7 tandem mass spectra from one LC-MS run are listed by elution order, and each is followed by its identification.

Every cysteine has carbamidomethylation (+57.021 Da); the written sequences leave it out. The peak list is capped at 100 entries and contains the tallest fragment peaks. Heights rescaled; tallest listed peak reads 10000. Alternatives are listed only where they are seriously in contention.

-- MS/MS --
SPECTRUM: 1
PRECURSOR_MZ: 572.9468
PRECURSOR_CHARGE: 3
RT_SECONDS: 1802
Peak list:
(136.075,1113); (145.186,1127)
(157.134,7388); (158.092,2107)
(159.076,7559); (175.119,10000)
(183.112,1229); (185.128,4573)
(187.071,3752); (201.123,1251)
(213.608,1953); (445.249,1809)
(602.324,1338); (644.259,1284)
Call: DAADRDTLEREAAQR - fairly confident
Elemental formula: C67H113N25O28; Mass error: -0.1 ppm; Explained intensity: 57%; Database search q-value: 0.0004
Peak assignments: 158.092 y1-NH3, 159.076 a2, 175.119 y1, 187.071 b2, 445.249 y4, 644.259 b6

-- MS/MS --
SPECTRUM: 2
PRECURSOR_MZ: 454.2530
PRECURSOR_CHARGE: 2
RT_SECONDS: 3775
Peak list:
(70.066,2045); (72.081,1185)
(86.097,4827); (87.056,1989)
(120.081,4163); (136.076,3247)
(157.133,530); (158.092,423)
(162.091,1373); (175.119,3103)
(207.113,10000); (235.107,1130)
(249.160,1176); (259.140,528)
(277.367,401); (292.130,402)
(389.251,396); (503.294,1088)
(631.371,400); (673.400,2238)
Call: SFGLNLTR - confident
Elemental formula: C40H66N12O12; Mass error: -1.0 ppm; Explained intensity: 75%; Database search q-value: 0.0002
Peak assignments: 86.097 imm. L/I, 87.056 imm. N, 120.081 imm. F, 158.092 y1-NH3, 175.119 y1, 207.113 a2, 235.107 b2, 259.140 y2-NH3, 292.130 b3, 389.251 y3, 503.294 y4, 673.400 y6

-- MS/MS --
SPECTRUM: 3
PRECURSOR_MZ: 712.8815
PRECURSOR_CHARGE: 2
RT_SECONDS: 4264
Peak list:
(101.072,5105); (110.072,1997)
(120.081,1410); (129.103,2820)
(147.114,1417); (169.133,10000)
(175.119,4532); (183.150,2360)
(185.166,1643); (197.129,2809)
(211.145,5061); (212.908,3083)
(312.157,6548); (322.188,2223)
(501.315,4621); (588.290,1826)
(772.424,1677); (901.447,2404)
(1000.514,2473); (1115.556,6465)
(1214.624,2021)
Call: IPVDVELAHEFR - confident
Elemental formula: C65H101N17O19; Mass error: +1.7 ppm; Explained intensity: 74%; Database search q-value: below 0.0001
Peak assignments: 110.072 imm. H, 120.081 imm. F, 169.133 PV-CO internal, 175.119 y1, 183.150 a2, 197.129 PV internal, 211.145 b2, 312.157 PVD internal, 322.188 y2, 588.290 y4, 772.424 y6, 901.447 y7, 1000.514 y8, 1115.556 y9, 1214.624 y10

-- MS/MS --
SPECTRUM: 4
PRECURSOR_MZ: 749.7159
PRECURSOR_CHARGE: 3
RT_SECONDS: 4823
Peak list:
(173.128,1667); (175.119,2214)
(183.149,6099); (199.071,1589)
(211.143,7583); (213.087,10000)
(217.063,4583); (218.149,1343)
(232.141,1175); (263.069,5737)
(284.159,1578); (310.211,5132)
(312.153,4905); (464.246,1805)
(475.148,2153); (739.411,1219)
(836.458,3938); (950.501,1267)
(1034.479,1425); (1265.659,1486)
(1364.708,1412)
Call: M[Oxidation]DPDVPLVVSEVNPHAIAEAK - fairly confident
Elemental formula: C98H159N25O33S; Mass error: +0.3 ppm; Explained intensity: 44%; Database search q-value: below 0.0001
Peak assignments: 199.071 b2-CH4SO, 218.149 y2, 263.069 b2, 310.211 VPL internal, 312.153 PDV internal, 475.148 b4, 739.411 y7, 836.458 y8, 950.501 y9, 1265.659 y12, 1364.708 y13

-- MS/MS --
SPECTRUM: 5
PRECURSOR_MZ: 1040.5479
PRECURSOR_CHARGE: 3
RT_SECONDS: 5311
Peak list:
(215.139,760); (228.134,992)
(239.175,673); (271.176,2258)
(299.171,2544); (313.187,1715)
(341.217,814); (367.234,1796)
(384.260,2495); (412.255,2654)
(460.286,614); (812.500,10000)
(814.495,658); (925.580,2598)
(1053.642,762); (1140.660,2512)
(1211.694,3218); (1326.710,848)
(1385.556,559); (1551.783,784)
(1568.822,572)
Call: LAAGVLGGGGGGRDDVAQGGGADASQLPAALTAIR - fairly confident
Elemental formula: C130H219N43O46; Mass error: +3.2 ppm; Explained intensity: 89%; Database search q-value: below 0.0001
Peak assignments: 215.139 LT internal, 228.134 AGV internal, 271.176 y2-NH3, 299.171 VAQ internal, 313.187 b4, 341.217 AGVL internal, 384.260 a5, 412.255 b5, 460.286 y4, 812.500 y8, 925.580 y9, 1053.642 y10, 1140.660 y11, 1211.694 y12, 1551.783 b18, 1568.822 y17

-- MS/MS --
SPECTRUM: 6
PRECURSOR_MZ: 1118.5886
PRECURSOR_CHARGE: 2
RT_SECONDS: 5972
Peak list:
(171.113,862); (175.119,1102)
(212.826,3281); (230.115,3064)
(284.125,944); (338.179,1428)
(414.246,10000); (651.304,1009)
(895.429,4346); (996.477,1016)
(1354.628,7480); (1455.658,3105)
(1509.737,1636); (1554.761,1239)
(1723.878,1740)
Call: GLTQITLGNTQITPFPSEYR - fairly confident
Elemental formula: C100H158N26O32; Mass error: +4.1 ppm; Explained intensity: 31%; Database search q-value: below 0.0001
Peak assignments: 171.113 b2, 175.119 y1, 338.179 y2, 651.304 y5, 895.429 y7, 996.477 y8, 1509.737 y13, 1723.878 y15

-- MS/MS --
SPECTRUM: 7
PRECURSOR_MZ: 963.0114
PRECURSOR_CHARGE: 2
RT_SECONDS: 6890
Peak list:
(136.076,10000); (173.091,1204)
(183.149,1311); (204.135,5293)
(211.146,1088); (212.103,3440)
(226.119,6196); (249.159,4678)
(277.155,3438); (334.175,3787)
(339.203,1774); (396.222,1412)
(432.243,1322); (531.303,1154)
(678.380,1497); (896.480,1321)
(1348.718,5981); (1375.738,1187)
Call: LYGATAPLNQFAFVLDGK - fairly confident
Elemental formula: C91H137N21O25; Mass error: -0.6 ppm; Explained intensity: 75%; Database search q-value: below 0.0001
Peak assignments: 136.076 imm. Y, 173.091 AT internal, 183.149 PL-CO internal, 204.135 y2, 211.146 PL internal, 249.159 a2, 277.155 b2, 334.175 b3, 396.222 APLN internal, 432.243 y4, 678.380 y6, 896.480 y8, 1348.718 y12

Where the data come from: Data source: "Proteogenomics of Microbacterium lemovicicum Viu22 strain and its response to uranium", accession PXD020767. The material is from Microbacterium sp. LEw-1055. Proteins separated by SDS-PAGE, bands sliced and digested with trypsin; peptides analysed by nanoLC-MS/MS on a Q Exactive HF with a 180-min gradient. Sample conditions: strain: Viu22. Enzymatic digestion was performed using trypsin. For these measurements the instrument was Q Exactive HF.